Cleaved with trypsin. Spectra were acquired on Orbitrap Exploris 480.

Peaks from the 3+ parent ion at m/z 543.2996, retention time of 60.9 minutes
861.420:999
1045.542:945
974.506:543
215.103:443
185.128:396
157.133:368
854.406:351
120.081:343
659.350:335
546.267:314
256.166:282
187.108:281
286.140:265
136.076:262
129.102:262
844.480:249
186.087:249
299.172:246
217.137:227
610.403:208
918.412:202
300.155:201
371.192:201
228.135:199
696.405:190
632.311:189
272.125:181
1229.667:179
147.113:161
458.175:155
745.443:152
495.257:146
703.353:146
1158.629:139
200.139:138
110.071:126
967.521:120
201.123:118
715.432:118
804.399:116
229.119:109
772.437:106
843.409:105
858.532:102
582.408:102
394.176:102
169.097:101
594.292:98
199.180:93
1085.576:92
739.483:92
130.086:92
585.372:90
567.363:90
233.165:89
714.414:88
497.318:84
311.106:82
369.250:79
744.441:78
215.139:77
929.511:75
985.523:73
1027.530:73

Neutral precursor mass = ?
1626.877 Da, where the mass equals 3 times (m/z − 1.00728).

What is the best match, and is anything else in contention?
VDALAIAIGTAHGQYK
Posterior probability: 99%

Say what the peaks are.
110.071 [H immonium], 129.102 [y1-H2O], 130.086 [y1-NH3], 136.076 [Y immonium], 147.113 [y1], 157.133 [internal-AL-CO], 185.128 [internal-AL], 186.087 [internal-GQ], 187.108 [a2], 215.103 [b2], 256.166 [internal-ALA], 286.140 [b3], 300.155 [internal-DAL], 369.250 [internal-ALAI], 371.192 [internal-DALA], 495.257 [y4], 632.311 [y5], 703.353 [y6], 804.399 [y7], 843.409 [y8-H2O], 861.420 [y8], 974.506 [y9], 1027.530 [y10-H2O], 1045.542 [y10], 1158.629 [y11], 1229.667 [y12]

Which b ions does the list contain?
b2 and b3.

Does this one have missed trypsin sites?
Zero.

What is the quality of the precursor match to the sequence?
The theoretical value, m/z 543.2983, yields a relative error of +2.5 ppm.